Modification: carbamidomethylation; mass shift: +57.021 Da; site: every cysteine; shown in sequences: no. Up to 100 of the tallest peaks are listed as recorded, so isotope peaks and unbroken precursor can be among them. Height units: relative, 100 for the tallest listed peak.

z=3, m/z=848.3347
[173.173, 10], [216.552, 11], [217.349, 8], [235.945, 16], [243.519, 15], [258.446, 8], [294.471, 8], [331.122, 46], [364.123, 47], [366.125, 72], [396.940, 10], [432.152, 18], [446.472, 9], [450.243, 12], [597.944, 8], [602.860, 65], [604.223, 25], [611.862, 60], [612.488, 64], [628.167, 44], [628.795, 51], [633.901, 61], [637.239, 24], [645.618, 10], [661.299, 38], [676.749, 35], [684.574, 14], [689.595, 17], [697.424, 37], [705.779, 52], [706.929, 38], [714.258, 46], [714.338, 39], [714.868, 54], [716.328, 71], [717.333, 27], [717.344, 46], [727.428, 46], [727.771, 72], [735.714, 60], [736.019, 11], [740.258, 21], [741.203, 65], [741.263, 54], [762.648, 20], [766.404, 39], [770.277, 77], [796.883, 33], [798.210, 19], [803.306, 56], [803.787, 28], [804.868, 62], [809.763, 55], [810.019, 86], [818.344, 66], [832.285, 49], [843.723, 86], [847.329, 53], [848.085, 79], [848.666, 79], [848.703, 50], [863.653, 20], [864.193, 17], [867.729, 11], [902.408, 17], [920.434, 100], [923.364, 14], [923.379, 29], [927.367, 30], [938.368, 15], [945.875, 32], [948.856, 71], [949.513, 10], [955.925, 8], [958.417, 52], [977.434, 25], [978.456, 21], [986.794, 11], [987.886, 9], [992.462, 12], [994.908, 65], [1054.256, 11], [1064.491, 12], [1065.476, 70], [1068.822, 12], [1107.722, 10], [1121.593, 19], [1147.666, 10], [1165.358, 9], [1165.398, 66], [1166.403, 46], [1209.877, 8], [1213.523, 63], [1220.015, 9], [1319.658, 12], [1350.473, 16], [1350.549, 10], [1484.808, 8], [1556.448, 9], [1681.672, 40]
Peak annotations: 716.328 = y7; 920.434 = y9; 977.434 = y10; 1064.491 = y11; 661.299 = y13^2+; 364.123 = b3; 1165.398 = b10; 1350.473 = b12; 740.258 = b13^2+; 902.408 = y9-H2O; 945.875 = y18-H2O^2+; 803.787 = b15-NH3^2+; 832.285 = b16-NH3^2+; 948.856 = b18-H2O^2+; 717.333 = y7 iso1; 1166.403 = b10 iso1
Proposed peptide: [-17.0265]-QDHPSSMGVY[+79.9663]GQESGGFSGPGENR
Confidence in the match: very likely, 90%
Other contenders: none in contention
PTMs: cyclisation to pyroglutamate on the N-terminus and phosphorylation on Y10
Elemental formula: C102H148N31O42PS
Explained intensity: 19%
Bonds covered: 8 of 23
Organism: Homo sapiens
Order not fixed by the main ion series: Q1-H3, P4-Y10, G16-F17, S18-R24

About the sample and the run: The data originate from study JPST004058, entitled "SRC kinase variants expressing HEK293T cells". The sample was obtained from Homo sapiens. Sample details: strain: HEK293T; material: cell lysate; extract: TiO2 phosphopeptide enrichment. Digestion protease: trypsin.